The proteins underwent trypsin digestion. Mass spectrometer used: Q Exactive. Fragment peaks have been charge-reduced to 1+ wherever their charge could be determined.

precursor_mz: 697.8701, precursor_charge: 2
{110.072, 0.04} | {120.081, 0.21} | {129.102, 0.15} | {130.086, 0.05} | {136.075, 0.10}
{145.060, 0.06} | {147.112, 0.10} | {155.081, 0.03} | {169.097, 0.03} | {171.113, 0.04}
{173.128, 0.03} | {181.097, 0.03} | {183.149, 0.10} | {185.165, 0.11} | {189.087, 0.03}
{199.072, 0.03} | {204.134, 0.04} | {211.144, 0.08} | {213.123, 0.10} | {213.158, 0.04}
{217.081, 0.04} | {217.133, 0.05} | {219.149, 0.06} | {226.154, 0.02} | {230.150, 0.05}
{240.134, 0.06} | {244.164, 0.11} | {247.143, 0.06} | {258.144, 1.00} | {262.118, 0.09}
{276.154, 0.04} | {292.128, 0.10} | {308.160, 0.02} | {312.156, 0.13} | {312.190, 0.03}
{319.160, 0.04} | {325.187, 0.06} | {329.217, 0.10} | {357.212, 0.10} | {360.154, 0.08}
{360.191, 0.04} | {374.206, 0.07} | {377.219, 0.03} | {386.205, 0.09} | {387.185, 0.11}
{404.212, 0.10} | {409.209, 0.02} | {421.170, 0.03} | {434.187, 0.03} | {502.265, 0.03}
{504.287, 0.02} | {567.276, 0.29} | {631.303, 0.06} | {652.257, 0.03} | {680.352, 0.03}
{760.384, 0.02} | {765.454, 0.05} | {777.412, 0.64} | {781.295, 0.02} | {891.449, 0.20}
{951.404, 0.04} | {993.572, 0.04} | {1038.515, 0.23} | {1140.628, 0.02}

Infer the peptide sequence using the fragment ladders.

Neutral mass 1393.726 Da (precursor m/z 697.8701, 2+).

y ladder as read from the C-terminus, with water plus a proton (19.018) as the base:
y1 147.112: +128.094 = K
y2 276.154: +129.042 = E
y3 404.212: +128.058 = Q
y4 567.276: +163.064 = Y
y6 777.412: +210.136 = maybe L/I + P; order not shown
y7 891.449: +114.037 = N
y8 1038.515: +147.066 = F
MH+ - last y ion: 356.22 = an unread stretch

The b-ion series, read from the N-terminus, with a start of 1.007 (one proton):
b2 145.060: +144.053 = maybe G + S; order not shown
b3 258.144: +113.084 = L/I
b4 357.212: +99.068 = V

Partial sequence: [144.053]LVFN[210.136]YQEK. Read L as L or I.

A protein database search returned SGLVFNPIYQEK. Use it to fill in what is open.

144.053: SG, 144.053 by calculation
210.136: PI, 210.137 by calculation
Whole peptide: calculated 1393.724 Da, measured 1393.726.

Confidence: 0.99
Ion assignments: 147.112: y1, 276.154: y2, 404.212: y3, 567.276: y4, 777.412: y6, 891.449: y7, 1038.515: y8, 145.060: b2, 258.144: b3, 357.212: b4, 129.102: y1-H2O, 130.086: y1-NH3, 386.205: y3-H2O, 387.185: y3-NH3, 760.384: y6-NH3, 240.134: b3-H2O, 230.150: a3, 329.217: a4, 171.113: int. GL, 183.149: int. PI-CO, 185.165: int. LV-CO, 211.144: int. PI, 213.158: int. LV, 219.149: int. VF-CO, 247.143: int. VF, 262.118: int. FN, 292.128: int. YQ, 325.187: int. NPI, 374.206: int. PIY, 421.170: int. YQE, 502.265: int. PIYQ, 631.303: int. PIYQE, 120.081: F immonium, 136.075: Y immonium